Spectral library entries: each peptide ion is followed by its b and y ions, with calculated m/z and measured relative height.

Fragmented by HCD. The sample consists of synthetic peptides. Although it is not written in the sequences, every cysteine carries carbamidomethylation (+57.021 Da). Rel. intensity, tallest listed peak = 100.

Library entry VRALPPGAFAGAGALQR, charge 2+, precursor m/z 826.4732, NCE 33
* 175.119=42 (y1)
* 256.177=17 (b2)
* 327.214=7 (b3)
* 440.298=54 (b4)
* 519.298=5 (b11^2)
* 554.817=6 (b12^2)
* 558.301=6 (y12^2)
* 583.327=8 (b13^2)
* 606.828=93 (y13^2)
* 618.846=8 (b14^2)
* 762.462=5 (b8)
* 909.531=5 (b9)
* 1108.626=6 (b12)
* 1115.596=18 (y12)
* 1212.648=100 (y13)
* 1236.685=14 (b14)
* 1325.732=8 (y14)
* 1349.769=5 (b15)
* 1396.770=18 (y15)
* 1477.827=19 (b16)

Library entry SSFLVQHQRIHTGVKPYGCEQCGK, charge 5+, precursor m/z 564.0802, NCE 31
* 147.113=26 (y1)
* 175.071=100 (b2)
* 204.134=27 (y2)
* 322.140=14 (b3)
* 364.165=31 (y3)
* 391.152=4 (y6^2)
* 435.224=6 (b4)
* 442.537=4 (y11^3)
* 492.223=15 (y4)
* 549.721=60 (y9^2)
* 613.768=15 (y10^2)
* 630.642=6 (y16^3)
* 660.359=6 (b17^3)
* 673.328=45 (y17^3)
* 691.813=13 (y12^2)
* 719.014=75 (y18^3)
* 742.337=29 (y13^2)
* 761.701=75 (y19^3)
* 781.297=8 (y6)
* 794.723=66 (y20^3)
* 810.867=13 (y14^2)
* 832.418=24 (y21^3)
* 838.318=39 (y7)
* 1001.382=14 (y8)
* 1098.434=36 (y9)

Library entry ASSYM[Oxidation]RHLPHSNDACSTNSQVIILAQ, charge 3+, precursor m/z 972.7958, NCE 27
* 147.076=80 (y1)
* 218.114=76 (y2)
* 331.198=32 (y3)
* 444.282=16 (y4)
* 962.451=9 (b8)
* 1130.977=42 (b20^2)
* 1180.511=89 (b21^2)
* 1237.053=100 (b22^2)
* 1293.595=54 (b23^2)
* 1350.137=24 (b24^2)
* 1385.655=16 (b25^2)

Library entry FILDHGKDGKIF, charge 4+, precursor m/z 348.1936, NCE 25
* 166.086=51 (y1)
* 261.160=10 (b2)
* 279.170=18 (y2)
* 301.168=8 (y8^3)
* 339.510=11 (y9^3)
* 371.201=12 (b10^3)
* 377.205=77 (y10^3)
* 382.719=9 (y7^2)
* 414.900=31 (y11^3)
* 451.248=63 (y8^2)
* 464.287=7 (y4)
* 508.762=87 (y9^2)
* 556.298=23 (b10^2)
* 565.304=100 (y10^2)
* 579.314=8 (y5)
* 707.409=3 (y6)
* 764.430=14 (y7)
* 901.489=2 (y8)

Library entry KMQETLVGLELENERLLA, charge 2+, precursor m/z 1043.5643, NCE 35
* 203.139=2 (y2)
* 260.143=16 (b2)
* 388.201=24 (b3)
* 472.324=22 (y4)
* 517.244=17 (b4)
* 601.367=7 (y5)
* 618.292=14 (b5)
* 686.363=4 (b12^2)
* 715.410=27 (y6)
* 731.376=26 (b6)
* 785.446=4 (y14^2)
* 830.444=25 (b7)
* 844.452=15 (y7)
* 885.956=3 (b15^2)
* 887.466=4 (b8)
* 942.498=4 (b16^2)
* 957.536=28 (y8)
* 999.040=5 (b17^2)
* 1000.550=5 (b9)
* 1086.579=25 (y9)
* 1129.592=4 (b10)
* 1199.663=14 (y10)
* 1256.684=100 (y11)
* 1355.753=37 (y12)
* 1468.837=8 (y13)
* 1569.885=2 (y14)

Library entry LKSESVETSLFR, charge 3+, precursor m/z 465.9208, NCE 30
* 175.119=42 (y1)
* 242.186=12 (b2)
* 322.187=49 (y2)
* 387.206=3 (b7^2)
* 435.271=44 (y3)
* 458.261=5 (b4)
* 522.303=73 (y4)
* 545.293=19 (b5)
* 623.351=100 (y5)
* 641.836=17 (y11^2)
* 644.361=20 (b6)
* 752.394=43 (y6)
* 773.404=12 (b7)

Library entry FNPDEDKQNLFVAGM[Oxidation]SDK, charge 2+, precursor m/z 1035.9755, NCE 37
* 147.113=51 (y1)
* 262.119=81 (b2)
* 262.140=30 (y2)
* 349.172=100 (y3)
* 496.207=14 (y4)
* 553.229=81 (y5)
* 624.266=97 (y6)
* 723.334=49 (y7)
* 870.403=38 (y8)
* 974.421=18 (b8)
* 983.487=15 (y9)
* 1097.530=23 (y10)

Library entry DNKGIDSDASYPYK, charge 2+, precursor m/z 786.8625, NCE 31
* 147.113=15 (y1)
* 230.077=6 (b2)
* 310.176=13 (y2)
* 358.172=8 (b3)
* 407.229=100 (y3)
* 415.194=21 (b4)
* 502.220=1 (b10^2)
* 528.278=15 (b5)
* 570.292=14 (y4)
* 643.305=10 (b6)
* 657.324=9 (y5)
* 672.328=36 (y12^2)
* 728.361=14 (y6)
* 729.349=27 (y13^2)
* 843.388=6 (y7)
* 845.364=4 (b8)
* 916.401=1 (b9)
* 930.420=18 (y8)
* 1003.433=4 (b10)
* 1045.447=35 (y9)
* 1158.531=13 (y10)
* 1166.496=7 (b11)
* 1215.553=53 (y11)
* 1343.648=3 (y12)

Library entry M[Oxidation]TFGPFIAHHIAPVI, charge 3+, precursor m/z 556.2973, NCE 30
* 132.102=61 (y1)
* 231.170=7 (y2)
* 249.090=31 (b2)
* 328.223=57 (y3)
* 396.159=10 (b3)
* 399.260=4 (y4)
* 453.180=5 (b4)
* 578.274=38 (b10^2)
* 634.816=18 (b11^2)
* 649.403=2 (y6)
* 670.334=100 (b12^2)
* 697.301=3 (b6)
* 709.901=2 (y13^2)
* 718.861=8 (b13^2)
* 768.395=8 (b14^2)
* 857.499=3 (y8)
* 1018.482=3 (b9)
* 1155.540=3 (b10)
* 1339.662=2 (b12)

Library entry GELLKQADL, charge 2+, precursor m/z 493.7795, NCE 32
* 132.102=100 (y1)
* 187.071=86 (b2)
* 247.129=28 (y2)
* 300.155=58 (b3)
* 335.200=6 (b6^2)
* 344.205=2 (y6^2)
* 400.747=3 (y7^2)
* 413.239=12 (b4)
* 428.232=26 (b8^2)
* 446.225=15 (y4)
* 541.334=4 (b5)
* 574.320=80 (y5)
* 669.393=46 (b6)
* 687.404=58 (y6)
* 740.430=13 (b7)
* 800.488=24 (y7)
* 855.457=45 (b8)

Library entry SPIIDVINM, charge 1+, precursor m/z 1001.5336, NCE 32
* 185.092=16 (b2)
* 264.101=12 (y2)
* 298.176=71 (b3)
* 411.260=22 (b4)
* 526.287=100 (b5)
* 625.356=71 (b6)
* 738.440=9 (b7)

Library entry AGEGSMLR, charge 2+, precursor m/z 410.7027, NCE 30
* 129.066=25 (b2)
* 175.119=31 (y1)
* 253.641=1 (y4^2)
* 258.108=3 (b3)
* 288.203=33 (y2)
* 419.243=15 (y3)
* 506.276=21 (y4)
* 563.297=100 (y5)
* 692.340=27 (y6)
* 749.361=37 (y7)

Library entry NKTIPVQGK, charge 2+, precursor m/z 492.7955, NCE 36
* 147.113=14 (y1)
* 204.134=14 (y2)
* 243.145=19 (b2)
* 332.193=25 (y3)
* 344.193=9 (b3)
* 431.261=4 (y4)
* 457.277=3 (b4)
* 528.314=100 (y5)
* 554.330=3 (b5)
* 641.398=27 (y6)
* 742.446=22 (y7)